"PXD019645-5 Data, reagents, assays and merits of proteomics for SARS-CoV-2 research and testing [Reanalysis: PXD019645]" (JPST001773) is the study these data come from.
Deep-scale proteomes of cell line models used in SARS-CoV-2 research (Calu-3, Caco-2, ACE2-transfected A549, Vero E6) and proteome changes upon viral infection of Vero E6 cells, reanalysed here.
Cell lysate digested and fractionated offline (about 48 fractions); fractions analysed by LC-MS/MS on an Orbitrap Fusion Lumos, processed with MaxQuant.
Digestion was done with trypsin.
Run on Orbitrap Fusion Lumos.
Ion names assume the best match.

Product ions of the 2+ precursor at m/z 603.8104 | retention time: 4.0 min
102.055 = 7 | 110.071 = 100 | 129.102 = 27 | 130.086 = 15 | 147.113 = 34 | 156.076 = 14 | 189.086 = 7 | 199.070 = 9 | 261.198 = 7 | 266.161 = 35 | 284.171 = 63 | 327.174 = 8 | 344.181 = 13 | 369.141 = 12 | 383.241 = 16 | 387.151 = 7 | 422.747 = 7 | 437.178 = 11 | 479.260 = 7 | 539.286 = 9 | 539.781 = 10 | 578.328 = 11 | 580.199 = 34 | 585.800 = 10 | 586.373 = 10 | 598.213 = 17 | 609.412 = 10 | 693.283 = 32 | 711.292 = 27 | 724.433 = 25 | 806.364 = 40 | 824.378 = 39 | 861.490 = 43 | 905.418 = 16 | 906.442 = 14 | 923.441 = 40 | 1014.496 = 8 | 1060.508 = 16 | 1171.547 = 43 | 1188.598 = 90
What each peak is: 147.113: y1 +K | 284.171: y2 +H | 383.241: y3 +V | 609.412: y5 +LL | 724.433: y6 +D | 861.490: y7 +H | 539.286: y9^2 +SE | 598.213: b5 | 711.292: b6 +L | 824.378: b7 +L | 923.441: b8 +V | 1060.508: b9 +H | 129.102: y1-18 | 130.086: y1-17 | 266.161: y2-18 | 199.070: b2-18 | 580.199: b5-18 | 693.283: b6-18 | 806.364: b7-18 | 102.055: a1 | 189.086: a2 | 479.260: internal HDLL | 110.071: imm H
Suggested sequence: ESEHDLLVHK
Confidence: secure
Modifications: none
Calculated monoisotopic mass: 1205.6041 Da
Precursor error: +1.8 ppm
Intensity explained: 69%
Cleavages seen: 8 of 9
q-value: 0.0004
Order not shown by the fragments: S2-E3